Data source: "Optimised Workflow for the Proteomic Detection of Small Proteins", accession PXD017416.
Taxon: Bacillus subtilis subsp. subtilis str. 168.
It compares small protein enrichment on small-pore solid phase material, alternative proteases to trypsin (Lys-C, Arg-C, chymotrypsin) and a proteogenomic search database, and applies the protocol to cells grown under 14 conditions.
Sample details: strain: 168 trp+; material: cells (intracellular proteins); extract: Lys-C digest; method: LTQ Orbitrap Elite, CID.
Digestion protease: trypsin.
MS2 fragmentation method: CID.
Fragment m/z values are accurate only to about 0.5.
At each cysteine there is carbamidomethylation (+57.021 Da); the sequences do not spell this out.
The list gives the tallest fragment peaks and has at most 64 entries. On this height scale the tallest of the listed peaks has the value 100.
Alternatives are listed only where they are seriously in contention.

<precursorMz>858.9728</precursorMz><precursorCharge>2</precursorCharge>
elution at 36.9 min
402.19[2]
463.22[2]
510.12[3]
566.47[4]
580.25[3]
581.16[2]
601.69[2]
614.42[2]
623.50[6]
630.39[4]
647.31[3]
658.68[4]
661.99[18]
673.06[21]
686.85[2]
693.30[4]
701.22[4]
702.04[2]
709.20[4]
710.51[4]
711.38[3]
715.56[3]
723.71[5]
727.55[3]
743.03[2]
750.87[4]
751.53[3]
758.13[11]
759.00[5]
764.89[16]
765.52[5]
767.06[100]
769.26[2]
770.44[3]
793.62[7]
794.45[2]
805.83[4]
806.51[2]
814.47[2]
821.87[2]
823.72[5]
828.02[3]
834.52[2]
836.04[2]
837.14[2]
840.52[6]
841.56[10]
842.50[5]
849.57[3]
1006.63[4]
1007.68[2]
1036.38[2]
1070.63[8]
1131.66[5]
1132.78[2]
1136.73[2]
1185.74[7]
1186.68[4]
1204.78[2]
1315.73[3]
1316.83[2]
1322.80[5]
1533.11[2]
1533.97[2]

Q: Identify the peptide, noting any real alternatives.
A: AIPLHDENGRVIGGVGL
Certainty: very strong
Next best: none

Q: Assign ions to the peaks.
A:
  767.06 y15++
  661.99 y13++
  764.89 b15++
  758.13 y15-H2O++
  1070.63 y11+
  1322.80 y13+
  823.72 y16++
  647.31 b6+
  1315.73 b12+
  770.44 y8+
  614.42 y7+
  402.19 y5+
  1316.83 b12+ isotope

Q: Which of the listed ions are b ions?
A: b6, b12 and b15.

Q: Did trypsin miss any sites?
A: missed=1; after R10.

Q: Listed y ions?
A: y5, y7, y8, y11, y13, y15 and y16.